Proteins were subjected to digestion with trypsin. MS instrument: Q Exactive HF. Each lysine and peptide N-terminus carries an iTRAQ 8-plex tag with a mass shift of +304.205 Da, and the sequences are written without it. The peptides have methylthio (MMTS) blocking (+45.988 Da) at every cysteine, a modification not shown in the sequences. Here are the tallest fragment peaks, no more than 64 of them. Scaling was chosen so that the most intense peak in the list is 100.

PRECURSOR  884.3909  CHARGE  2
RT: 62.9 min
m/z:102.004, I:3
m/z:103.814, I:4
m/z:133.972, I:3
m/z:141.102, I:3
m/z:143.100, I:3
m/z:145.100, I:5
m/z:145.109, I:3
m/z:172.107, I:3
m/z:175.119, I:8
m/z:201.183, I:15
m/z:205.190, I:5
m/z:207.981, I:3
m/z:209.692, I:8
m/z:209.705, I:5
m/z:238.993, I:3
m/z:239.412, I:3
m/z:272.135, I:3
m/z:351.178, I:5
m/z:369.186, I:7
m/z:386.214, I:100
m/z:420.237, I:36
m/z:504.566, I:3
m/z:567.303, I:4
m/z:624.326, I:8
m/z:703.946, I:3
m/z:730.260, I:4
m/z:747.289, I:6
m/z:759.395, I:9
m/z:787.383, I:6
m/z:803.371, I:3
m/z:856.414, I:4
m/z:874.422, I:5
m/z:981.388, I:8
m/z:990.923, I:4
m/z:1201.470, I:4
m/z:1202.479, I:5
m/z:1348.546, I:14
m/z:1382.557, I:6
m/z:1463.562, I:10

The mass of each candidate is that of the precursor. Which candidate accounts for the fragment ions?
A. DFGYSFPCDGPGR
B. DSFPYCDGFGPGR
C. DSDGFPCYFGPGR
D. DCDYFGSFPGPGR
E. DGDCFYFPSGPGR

Answer: A

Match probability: 0.98
Fragment matches: y1 at 175.119, y4-17 at 369.186, y4 at 386.214, b1 at 420.237, b2 at 567.303, b3 at 624.326, y7-17 at 730.260, y7 at 747.289, a4 at 759.395, b4 at 787.383, b5-18 at 856.414, b5 at 874.422, y9 at 981.388, y11 at 1201.470, y11 isotope at 1202.479, y12 at 1348.546, b9 at 1382.557